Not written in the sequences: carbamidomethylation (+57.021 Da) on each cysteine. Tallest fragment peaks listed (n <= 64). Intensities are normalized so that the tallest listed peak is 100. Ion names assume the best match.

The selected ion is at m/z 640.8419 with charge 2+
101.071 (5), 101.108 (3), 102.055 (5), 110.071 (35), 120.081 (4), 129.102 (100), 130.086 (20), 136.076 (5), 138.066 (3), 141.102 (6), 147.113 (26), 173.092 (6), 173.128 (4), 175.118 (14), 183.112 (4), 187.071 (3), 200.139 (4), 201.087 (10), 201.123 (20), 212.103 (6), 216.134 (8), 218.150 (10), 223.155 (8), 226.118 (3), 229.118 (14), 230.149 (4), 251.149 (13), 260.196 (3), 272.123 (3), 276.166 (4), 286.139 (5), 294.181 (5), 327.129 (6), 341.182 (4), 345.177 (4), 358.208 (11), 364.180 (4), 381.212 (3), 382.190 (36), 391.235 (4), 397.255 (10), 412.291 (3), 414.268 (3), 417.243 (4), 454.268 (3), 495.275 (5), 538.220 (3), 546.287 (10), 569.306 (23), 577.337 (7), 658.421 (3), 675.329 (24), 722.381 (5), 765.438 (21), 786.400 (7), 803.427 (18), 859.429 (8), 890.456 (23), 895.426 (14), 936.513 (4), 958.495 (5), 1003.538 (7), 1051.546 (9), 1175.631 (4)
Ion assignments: 147.113 -> y1 +K, 658.421 -> y6, 936.513 -> y8 +YD, 1051.546 -> y9 +D, 230.149 -> b2 +TK, 345.177 -> b3 +D, 129.102 -> y1-H2O, 130.086 -> y1-NH3, 101.108 -> imm(K), 136.076 -> imm(Y)
Interpretation: TKDYDKNLGVK (90%)
Calculated mass: 1279.6772 Da | Precursor error: -6.2 ppm | Backbone bonds with an ion: 4 of 10 | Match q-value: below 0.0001 | Source protein: Secretory peptide (G4VEZ6) | Organism: Schistosoma mansoni

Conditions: Sample origin: Schistosoma mansoni. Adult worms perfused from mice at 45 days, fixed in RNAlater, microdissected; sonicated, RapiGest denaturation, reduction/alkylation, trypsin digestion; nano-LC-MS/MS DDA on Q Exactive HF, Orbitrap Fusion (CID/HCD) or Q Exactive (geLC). Experimental condition: material: male head; time: adult, 45 days after mouse infection; sex: male. The protease used was trypsin.